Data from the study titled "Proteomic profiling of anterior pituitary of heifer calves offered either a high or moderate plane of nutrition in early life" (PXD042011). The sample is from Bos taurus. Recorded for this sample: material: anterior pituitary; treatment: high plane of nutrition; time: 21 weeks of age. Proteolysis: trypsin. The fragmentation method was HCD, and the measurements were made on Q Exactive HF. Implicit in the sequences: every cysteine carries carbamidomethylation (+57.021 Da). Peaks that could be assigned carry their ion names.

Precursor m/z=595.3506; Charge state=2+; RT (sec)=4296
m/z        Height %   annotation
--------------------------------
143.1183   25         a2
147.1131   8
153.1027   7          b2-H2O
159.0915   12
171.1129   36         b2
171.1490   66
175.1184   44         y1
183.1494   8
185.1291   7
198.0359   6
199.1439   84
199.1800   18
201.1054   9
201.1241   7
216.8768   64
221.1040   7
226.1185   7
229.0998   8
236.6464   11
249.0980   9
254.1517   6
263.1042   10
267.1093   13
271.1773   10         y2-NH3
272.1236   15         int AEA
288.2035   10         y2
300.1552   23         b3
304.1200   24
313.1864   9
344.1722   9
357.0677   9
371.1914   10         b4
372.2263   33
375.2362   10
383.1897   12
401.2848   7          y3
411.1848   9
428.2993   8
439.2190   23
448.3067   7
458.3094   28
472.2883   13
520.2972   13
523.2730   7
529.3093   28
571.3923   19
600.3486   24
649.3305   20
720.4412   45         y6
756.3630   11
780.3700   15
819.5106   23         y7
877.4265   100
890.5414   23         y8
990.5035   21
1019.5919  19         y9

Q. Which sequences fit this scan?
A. VAEAVATFLIR
Match confidence: almost certain

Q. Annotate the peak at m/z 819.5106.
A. m/z 819.5106 is y7: the last 7 residues (VATFLIR), charge 1+.